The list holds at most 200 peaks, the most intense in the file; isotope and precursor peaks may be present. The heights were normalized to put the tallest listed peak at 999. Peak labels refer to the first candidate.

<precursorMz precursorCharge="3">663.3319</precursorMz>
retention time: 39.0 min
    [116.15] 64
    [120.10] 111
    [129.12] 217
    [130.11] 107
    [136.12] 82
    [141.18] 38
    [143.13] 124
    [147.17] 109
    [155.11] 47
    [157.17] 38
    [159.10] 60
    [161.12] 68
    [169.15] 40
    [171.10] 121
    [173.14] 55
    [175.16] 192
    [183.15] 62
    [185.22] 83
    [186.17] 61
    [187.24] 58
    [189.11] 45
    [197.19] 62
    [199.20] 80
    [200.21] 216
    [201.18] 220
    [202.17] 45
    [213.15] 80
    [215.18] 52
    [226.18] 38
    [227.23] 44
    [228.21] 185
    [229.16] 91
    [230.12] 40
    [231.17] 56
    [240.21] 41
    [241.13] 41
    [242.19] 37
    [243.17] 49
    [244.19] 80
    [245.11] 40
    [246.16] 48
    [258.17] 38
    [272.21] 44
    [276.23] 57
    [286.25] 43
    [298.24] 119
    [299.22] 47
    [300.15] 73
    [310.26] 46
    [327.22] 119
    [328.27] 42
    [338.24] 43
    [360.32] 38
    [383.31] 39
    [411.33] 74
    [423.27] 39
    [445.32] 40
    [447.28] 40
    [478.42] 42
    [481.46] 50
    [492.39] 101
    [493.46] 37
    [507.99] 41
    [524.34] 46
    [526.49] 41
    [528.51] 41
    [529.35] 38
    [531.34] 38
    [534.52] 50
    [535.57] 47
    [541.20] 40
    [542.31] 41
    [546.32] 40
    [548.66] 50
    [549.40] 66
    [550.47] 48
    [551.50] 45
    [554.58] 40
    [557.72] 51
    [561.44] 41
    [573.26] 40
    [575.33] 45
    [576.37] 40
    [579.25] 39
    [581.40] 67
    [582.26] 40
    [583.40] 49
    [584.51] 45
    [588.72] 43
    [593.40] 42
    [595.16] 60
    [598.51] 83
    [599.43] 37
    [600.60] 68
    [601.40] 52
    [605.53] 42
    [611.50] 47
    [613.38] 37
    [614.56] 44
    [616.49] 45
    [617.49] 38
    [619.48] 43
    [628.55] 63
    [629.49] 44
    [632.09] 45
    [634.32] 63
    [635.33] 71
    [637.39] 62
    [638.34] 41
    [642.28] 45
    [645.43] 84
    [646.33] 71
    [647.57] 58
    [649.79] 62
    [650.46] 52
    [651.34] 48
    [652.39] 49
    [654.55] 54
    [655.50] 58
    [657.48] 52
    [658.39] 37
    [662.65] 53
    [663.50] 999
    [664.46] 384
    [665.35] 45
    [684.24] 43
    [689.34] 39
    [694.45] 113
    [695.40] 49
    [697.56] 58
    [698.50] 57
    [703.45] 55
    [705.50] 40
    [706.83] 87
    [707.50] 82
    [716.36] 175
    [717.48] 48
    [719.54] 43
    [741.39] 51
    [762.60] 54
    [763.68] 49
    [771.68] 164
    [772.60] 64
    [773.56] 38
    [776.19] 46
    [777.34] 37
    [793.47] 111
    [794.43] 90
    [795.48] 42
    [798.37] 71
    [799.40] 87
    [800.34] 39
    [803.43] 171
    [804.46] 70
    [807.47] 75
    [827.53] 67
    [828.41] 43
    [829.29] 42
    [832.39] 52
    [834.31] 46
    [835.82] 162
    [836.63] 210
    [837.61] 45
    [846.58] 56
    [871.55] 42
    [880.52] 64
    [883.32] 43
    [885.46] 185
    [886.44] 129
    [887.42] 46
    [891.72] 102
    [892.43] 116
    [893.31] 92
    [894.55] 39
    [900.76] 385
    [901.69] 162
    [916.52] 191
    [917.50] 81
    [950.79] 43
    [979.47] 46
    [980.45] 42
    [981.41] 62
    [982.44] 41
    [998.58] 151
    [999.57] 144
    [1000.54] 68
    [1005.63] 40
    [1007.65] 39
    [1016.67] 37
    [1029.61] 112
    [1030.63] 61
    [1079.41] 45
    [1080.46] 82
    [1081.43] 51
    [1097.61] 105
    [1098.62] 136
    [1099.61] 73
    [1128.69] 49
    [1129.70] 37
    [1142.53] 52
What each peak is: 120.10 imm F, 171.10 b2-H2O, 175.16 y1, 189.11 b2, 492.39 b8++, 598.51 b10++, 637.39 y5, 694.45 y6, 695.40 y6 isotope, 771.68 y13++, 793.47 y7, 835.82 y14++, 892.43 y8, 900.76 y15++, 1005.63 y9
Best hit: STEEENHRLVVGSLFDR
Confidence: firm
PTMs: none | Chemical formula: C84H134N26O30 | Calculated monoisotopic mass: 1986.9759 Da | Mass error: -1.0 ppm | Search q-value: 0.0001 | From protein: Testin (A0A913XVZ0) | Species: Exaiptasia diaphana | Precursor neutral mass: 1986.974 Da | Stretches of unproven order: S1-T2, E5-R8, S13-D16

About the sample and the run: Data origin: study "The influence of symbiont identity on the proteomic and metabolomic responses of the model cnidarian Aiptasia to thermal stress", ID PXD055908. Species of origin: Exaiptasia diaphana. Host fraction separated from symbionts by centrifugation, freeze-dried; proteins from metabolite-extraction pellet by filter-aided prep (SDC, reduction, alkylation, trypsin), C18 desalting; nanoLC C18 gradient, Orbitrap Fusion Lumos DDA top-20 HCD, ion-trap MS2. The digest was prepared with trypsin. Mass spectrometer: Orbitrap Fusion Lumos. Fragmentation method: HCD. Fragment masses are of low resolution, good to about 0.5 m/z.